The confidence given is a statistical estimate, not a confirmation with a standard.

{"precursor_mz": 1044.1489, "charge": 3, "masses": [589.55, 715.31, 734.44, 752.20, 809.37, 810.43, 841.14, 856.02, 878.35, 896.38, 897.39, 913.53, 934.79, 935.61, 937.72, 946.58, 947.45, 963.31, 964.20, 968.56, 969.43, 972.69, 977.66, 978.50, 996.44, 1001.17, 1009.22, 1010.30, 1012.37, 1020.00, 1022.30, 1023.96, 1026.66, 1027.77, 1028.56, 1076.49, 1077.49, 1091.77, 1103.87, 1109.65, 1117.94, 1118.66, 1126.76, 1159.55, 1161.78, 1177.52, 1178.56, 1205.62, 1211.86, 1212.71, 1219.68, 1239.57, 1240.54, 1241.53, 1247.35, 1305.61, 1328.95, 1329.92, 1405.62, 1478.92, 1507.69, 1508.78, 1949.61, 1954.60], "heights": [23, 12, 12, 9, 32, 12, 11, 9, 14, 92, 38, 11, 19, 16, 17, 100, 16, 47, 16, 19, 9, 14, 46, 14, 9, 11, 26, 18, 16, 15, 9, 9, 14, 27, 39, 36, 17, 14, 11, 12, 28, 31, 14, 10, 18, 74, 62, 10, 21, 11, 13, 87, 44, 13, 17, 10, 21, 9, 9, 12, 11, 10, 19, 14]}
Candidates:
1. KSELFQDDIYPDTASDQPAISGEDWFR: firm
Modified residues: none
Mass error: +1.4 ppm
Matched intensity: 61%
Backbone bonds with an ion: 12 of 26
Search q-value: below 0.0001
Measured neutral mass: 3129.425 Da
Peak identities:
m/z 752.20: y5
m/z 809.37: y6
m/z 896.38: y7
m/z 1177.52: y10
m/z 1305.61: y11
m/z 1507.69: y13
m/z 946.58: y17(2+)
m/z 963.31: b8
m/z 1076.49: b9
m/z 1239.57: b10
m/z 856.02: b15(2+)
m/z 913.53: b16(2+)
m/z 977.66: b17(2+)
m/z 1117.94: b20(2+)
m/z 1161.78: b21(2+)
m/z 1405.62: b25(2+)
m/z 1478.92: b26(2+)
m/z 878.35: y7-18
m/z 1159.55: y10-18
m/z 715.31: b6-18
m/z 968.56: b17-18(2+)
m/z 810.43: y6+i
m/z 897.39: y7+i
m/z 964.20: b8+i
m/z 1077.49: b9+i
m/z 1178.56: y10+i
m/z 1240.54: b10+i
m/z 1508.78: y13+i

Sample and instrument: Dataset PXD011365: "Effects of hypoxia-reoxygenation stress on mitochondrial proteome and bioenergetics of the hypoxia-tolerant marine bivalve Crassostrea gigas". Species sampled: Magallana gigas. Experimental condition: material: gill mitochondria; extract: phosphoprotein-enriched mitochondrial proteins. Protease: trypsin. Low-resolution MS/MS; allow 0.5 m/z on fragment masses.